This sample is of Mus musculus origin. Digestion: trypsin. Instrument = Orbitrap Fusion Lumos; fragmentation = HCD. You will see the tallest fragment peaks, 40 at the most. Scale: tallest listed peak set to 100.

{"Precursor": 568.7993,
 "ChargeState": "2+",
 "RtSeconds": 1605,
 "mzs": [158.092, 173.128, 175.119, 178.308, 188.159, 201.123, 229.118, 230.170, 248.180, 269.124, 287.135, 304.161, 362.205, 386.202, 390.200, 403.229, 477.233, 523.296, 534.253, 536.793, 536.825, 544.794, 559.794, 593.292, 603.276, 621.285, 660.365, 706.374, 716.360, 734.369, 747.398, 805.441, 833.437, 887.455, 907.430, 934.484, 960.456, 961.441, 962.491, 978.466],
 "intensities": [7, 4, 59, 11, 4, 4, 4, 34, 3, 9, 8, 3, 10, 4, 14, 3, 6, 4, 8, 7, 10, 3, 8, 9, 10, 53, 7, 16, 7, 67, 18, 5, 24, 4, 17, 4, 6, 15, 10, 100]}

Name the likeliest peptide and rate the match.
[+229.1629]-C[+57.0215]SGSLVER 0.99

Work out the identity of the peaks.
158.092 -> y1-NH3, 173.128 -> int. SL-CO, 175.119 -> y1, 201.123 -> int. SL, 229.118 -> int. VE, 230.170 -> tag ion, 287.135 -> y2-NH3, 304.161 -> y2, 362.205 -> a1, 386.202 -> y3-NH3, 390.200 -> b1, 403.229 -> y3, 477.233 -> b2, 534.253 -> b3, 559.794 -> p-H2O++, 593.292 -> a4, 603.276 -> b4-H2O, 621.285 -> b4, 660.365 -> y6, 706.374 -> a5, 716.360 -> b5-H2O, 734.369 -> b5, 747.398 -> y7, 805.441 -> a6, 833.437 -> b6

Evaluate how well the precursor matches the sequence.
Error in ppm: -1.6 (calculated m/z 568.8002).

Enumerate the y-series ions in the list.
y1, y2, y3, y6 and y7.

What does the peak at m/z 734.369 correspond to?
The peak at m/z 734.369 is assigned to b5, which represents the first 5 residues (CSGSL), charge 1+.

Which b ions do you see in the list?
b1, b2, b3, b4, b5 and b6.